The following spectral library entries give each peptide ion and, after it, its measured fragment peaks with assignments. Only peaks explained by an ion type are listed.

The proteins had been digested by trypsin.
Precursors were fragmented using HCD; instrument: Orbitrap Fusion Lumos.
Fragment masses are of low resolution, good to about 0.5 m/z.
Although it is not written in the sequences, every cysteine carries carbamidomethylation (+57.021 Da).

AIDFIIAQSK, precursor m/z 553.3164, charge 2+
921.56 999 <y8>; 807.55 155 <y7 iso1>; 806.56 313 <y7>; 727.44 77 <b7-NH3>; 660.48 124 <y6 iso1>; 659.50 384 <y6>; 560.34 117 <b5>; 547.38 163 <y5 iso1>
546.39 567 <y5>; 544.51 80 <parent-H2O++>; 447.25 163 <b4>; 434.32 98 <y4 iso1>; 433.32 377 <y4>; 419.35 97 <a4>; 362.24 120 <y3>; 345.23 89 <y3-NH3>
344.20 79 <y3-H2O>; 300.19 345 <b3>; 282.18 77 <b3-H2O>; 234.20 109 <y2>; 185.17 359 <b2>; 157.10 924 <a2>
Assignment confidence: 99%

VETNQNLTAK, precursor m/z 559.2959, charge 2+
1019.56 134 <y9 iso1>; 1018.57 240 <y9>; 1000.59 97 <y9-H2O>; 890.52 519 <y8 iso1>; 889.56 999 <y8>; 872.52 98 <y8-NH3 or a8>; 871.57 54 <y8-H2O>; 799.45 31 <b7>
789.46 117 <y7 iso1>; 788.50 280 <y7>; 782.44 22 <b7-NH3>; 675.44 65 <y6 iso1>; 674.46 182 <y6>; 657.43 77 <y6-NH3>; 656.42 33 <y6-H2O>; 554.33 34 <b5-H2O>
550.56 162 <parent-H2O++>; 547.42 48 <y5 iso1>; 546.41 165 <y5>; 528.36 26 <y5-H2O>; 433.30 23 <y4 iso1>; 432.37 72 <y4>; 330.22 37 <b3>; 319.25 182 <y3>
229.14 367 <b2>; 218.22 89 <y2>; 201.19 490 <a2>
Assignment confidence: 99%

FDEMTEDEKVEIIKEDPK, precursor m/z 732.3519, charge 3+
1025.21 190 <b17++>; 976.73 177 <b16++>; 971.49 141 <y8>; 967.32 186 <y16++ or b16-H2O++>; 845.64 112 <b14-H2O++>; 837.04 295 <y14++>; 786.67 134 <y13++>; 729.40 115 <y6>
486.34 130 <y8++>; 392.17 321 <b3>; 263.11 327 <b2>; 244.17 999 <y2>; 235.11 241 <a2>; 226.14 153 <y2-H2O>
Assignment confidence: 99%

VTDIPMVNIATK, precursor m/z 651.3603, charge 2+
1202.68 32 <y11>; 1102.66 65 <y10 iso1>; 1101.64 125 <y10>; 987.59 27 <y9 iso1>; 986.63 44 <y9>; 874.55 434 <y8 iso1>; 873.56 999 <y8>; 855.54 42 <y8-H2O>
777.57 15 <y7 iso1>; 776.50 49 <y7>; 645.42 58 <y6>; 546.35 52 <y5>; 437.22 94 <y8++>; 432.35 35 <y4>; 429.38 28 <b4>; 401.25 146 <a4>
316.19 402 <b3>; 298.16 230 <b3-H2O>; 248.17 16 <y2>; 201.13 179 <b2>; 183.12 43 <b2-H2O>; 173.11 79 <a2>
Assignment confidence: 99%

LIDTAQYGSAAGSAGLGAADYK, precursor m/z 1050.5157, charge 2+
1569.80 367 <y17-NH3>; 1459.70 583 <y16 iso1>; 1458.73 741 <y16>; 1296.73 834 <y15 iso1>; 1295.71 965 <y15>; 1238.65 622 <y14>; 1080.59 660 <y12>; 1041.85 985 <parent-H2O++>
1010.68 708 <y11 iso1>; 1009.62 929 <y11>; 952.48 440 <y10>; 865.49 347 <y9>; 795.45 358 <y8 iso1>; 794.51 635 <y8>; 624.38 999 <y6>; 514.34 324 <b5>
496.36 367 <b5-H2O or y4>; 486.38 316 <a5>; 443.33 396 <b4>; 425.23 376 <y3>; 342.23 333 <b3>; 199.13 334 <a2>
Assignment confidence: 99%

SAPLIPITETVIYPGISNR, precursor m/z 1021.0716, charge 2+
1673.94 27 <y15 iso1>; 1672.99 27 <y15>; 1560.91 875 <y14 iso1>; 1559.96 999 <y14>; 1543.88 16 <y14-NH3 iso1>; 1542.88 34 <y14-NH3>; 1541.90 20 <y14-H2O>; 1463.81 20 <y13 iso1>
1462.85 23 <y13>; 1350.75 66 <y12 iso1>; 1349.79 93 <y12>; 1249.73 40 <y11 iso1>; 1248.77 49 <y11>; 1120.70 48 <y10 iso1>; 1119.69 70 <y10>; 1018.66 45 <y9>
920.56 52 <y8 iso1>; 919.58 113 <y8>; 807.43 54 <y7 iso1>; 806.48 115 <y7>; 789.45 15 <y7-NH3>; 780.72 21 <y14++>; 644.41 57 <y6 iso1>; 643.40 132 <y6>
626.33 23 <y6-NH3>; 483.35 20 <b5 iso1>; 482.40 70 <b5>; 465.29 19 <b5-H2O iso1>; 464.31 61 <b5-H2O>; 454.37 51 <a5>; 370.17 41 <b4 iso1>; 369.22 219 <b4>
352.22 19 <b4-H2O iso1>; 351.24 73 <b4-H2O>; 341.26 99 <a4>; 256.14 97 <b3>; 238.18 23 <b3-H2O>; 228.21 15 <a3>
Assignment confidence: 99%